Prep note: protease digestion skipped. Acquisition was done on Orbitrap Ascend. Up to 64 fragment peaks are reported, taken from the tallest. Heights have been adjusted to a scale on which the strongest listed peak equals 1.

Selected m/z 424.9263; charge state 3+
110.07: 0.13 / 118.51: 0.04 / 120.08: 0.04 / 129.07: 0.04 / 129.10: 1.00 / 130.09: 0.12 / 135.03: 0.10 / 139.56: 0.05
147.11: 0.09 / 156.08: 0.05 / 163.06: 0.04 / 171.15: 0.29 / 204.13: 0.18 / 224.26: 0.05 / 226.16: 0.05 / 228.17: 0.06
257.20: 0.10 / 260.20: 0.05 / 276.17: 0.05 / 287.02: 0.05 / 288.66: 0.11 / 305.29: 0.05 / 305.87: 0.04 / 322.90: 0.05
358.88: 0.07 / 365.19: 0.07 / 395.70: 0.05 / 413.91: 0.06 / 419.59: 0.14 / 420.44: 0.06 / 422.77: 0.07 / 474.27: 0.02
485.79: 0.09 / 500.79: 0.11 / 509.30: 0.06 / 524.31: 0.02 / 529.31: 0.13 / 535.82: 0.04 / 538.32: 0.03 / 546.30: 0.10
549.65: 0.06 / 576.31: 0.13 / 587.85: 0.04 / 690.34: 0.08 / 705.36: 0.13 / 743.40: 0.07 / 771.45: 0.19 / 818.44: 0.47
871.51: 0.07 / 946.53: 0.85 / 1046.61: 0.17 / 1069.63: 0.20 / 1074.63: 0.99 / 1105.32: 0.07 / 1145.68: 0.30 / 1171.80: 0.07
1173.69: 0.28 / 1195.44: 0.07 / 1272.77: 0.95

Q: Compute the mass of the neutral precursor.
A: The expression (m/z − 1.00728) × 3 evaluates to 1271.757 Da.

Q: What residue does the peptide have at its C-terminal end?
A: The residue is lysine (K).

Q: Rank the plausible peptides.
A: VVKKIETRDGK - confident

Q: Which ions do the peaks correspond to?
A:
  129.10 y1-H2O
  130.09 y1-NH3
  147.11 y1
  171.15 a2
  204.13 y2
  228.17 b4(2+)
  257.20 int(KK)
  288.66 y5(2+)
  358.88 y9(3+)
  576.31 y5
  705.36 y6
  818.44 y7
  946.53 y8
  1069.63 b9
  1074.63 y9
  1173.69 y10
  1272.77 prec